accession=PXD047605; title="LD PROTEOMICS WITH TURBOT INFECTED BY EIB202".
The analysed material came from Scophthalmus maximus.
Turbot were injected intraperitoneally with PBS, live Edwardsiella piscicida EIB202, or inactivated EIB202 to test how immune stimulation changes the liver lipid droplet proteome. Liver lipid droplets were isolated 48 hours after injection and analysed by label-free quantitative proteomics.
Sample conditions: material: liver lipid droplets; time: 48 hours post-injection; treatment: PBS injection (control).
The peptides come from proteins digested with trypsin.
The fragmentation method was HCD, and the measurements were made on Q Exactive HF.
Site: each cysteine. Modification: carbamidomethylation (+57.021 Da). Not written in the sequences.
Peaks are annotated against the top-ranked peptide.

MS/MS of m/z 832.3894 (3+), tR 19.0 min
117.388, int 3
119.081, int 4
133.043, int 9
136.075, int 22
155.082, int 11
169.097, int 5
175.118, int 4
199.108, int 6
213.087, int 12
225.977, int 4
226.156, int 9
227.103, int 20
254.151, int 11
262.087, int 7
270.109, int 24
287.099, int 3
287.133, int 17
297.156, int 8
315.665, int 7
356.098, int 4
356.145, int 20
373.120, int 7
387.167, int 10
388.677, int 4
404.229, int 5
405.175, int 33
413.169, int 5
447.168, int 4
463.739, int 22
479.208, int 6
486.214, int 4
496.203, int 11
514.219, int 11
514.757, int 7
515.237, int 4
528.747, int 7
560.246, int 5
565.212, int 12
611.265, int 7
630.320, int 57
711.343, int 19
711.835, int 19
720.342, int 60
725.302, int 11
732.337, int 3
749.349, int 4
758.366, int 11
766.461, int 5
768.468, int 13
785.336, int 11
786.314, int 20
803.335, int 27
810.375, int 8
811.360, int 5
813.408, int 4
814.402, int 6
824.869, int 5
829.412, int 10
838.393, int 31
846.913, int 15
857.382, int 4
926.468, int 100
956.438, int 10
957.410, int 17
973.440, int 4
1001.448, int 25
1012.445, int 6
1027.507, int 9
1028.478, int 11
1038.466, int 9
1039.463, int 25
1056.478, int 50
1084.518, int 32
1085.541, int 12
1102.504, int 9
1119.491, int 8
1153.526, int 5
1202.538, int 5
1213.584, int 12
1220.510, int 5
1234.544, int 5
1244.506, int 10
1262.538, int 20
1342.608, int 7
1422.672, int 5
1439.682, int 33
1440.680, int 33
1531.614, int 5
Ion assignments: 175.118 y1, 404.229 y3, 630.320 y5, 315.665 y5 2+, 758.366 y6, 829.412 y7, 926.468 y8, 463.739 y8 2+, 1027.507 y9, 1084.518 y10, 1213.584 y11, 1342.608 y12, 1439.682 y13, 720.342 y13 2+, 846.913 y16 2+, 803.335 b7, 957.410 b9, 479.208 b9 2+, 1056.478 b10, 528.747 b10 2+, 1153.526 b11, 785.336 b15 2+, 1422.672 y13-NH3, 711.343 y13-H2O 2+, 711.835 y13-NH3 2+, 838.393 y16-NH3 2+, 786.314 b7-NH3, 1038.466 b10-H2O, 1039.463 b10-NH3, 824.869 b16-H2O 2+, 973.440 b19-NH3 2+, 1028.478 a10, 155.082 int(PG), 169.097 int(PA), 199.108 int(TP), 227.103 int(PE), 254.151 int(VPG), 297.156 int(PAQ), 356.145 int(PEE), 413.169 int(PEEG), 611.265 int(PEEGTP), 133.043 imm. C(cam), 1440.680 y13 M+1
Candidates, best first:
* QDKGDCVPGVPEEGTPAQPETQR - near certain
Modifications: only the fixed ones; Precursor mass error: +2.8 ppm; Matched intensity: 66%; Bonds covered: 13 of 22; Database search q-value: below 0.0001; Protein's organism: Scophthalmus maximus